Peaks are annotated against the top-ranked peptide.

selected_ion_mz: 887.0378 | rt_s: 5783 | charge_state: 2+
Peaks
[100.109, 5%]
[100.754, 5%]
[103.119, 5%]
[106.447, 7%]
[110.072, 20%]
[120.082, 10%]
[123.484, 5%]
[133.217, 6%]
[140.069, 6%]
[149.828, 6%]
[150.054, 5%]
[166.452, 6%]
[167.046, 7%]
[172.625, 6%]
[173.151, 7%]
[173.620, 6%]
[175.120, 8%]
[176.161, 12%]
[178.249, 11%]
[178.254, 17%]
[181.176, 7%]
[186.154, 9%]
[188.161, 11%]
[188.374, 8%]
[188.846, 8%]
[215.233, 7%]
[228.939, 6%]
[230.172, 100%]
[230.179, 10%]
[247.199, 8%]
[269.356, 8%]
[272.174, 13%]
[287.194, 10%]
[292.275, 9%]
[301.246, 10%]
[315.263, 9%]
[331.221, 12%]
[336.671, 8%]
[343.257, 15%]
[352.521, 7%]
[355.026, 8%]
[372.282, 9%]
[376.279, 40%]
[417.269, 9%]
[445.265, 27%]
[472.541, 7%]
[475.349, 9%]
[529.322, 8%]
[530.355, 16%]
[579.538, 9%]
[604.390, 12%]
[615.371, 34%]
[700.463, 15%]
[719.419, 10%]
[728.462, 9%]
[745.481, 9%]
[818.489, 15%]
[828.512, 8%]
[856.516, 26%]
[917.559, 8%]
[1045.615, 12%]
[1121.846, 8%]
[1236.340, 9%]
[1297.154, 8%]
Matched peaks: 376.279 y1, 475.349 y2, 604.390 y3, 719.419 y4, 818.489 y5, 917.559 y6, 1045.615 y7, 331.221 b1, 445.265 b2, 615.371 b4, 728.462 b5, 856.516 b6, 417.269 a2, 530.355 a3, 700.463 a5, 230.172 tag ion
Top hit: [TMT6plex]-TNLGIQVVDEVK[TMT6plex]
Probability correct: 99%
Alternatives: none in contention
PTMs: a TMT 6/10/11-plex tag on the N-terminus and a TMT 6/10/11-plex tag on K12; Molecular formula: C73[13C]8H139N17[15N]2O24; Calculated monoisotopic mass: 1772.0449 Da; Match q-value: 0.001; From protein: Sporulation initiation inhibitor protein Soj (Dhaf_4954, B8G0L0); Organism: Desulfitobacterium hafniense; Precursor neutral mass: 1772.061 Da; Order not shown by the fragments: L3-G4

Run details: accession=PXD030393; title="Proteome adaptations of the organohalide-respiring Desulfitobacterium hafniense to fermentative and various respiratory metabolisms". The material is from Desulfitobacterium hafniense DCB-2. Protease used: trypsin. Instrument used: Orbitrap Fusion Lumos. Fragmentation used: HCD.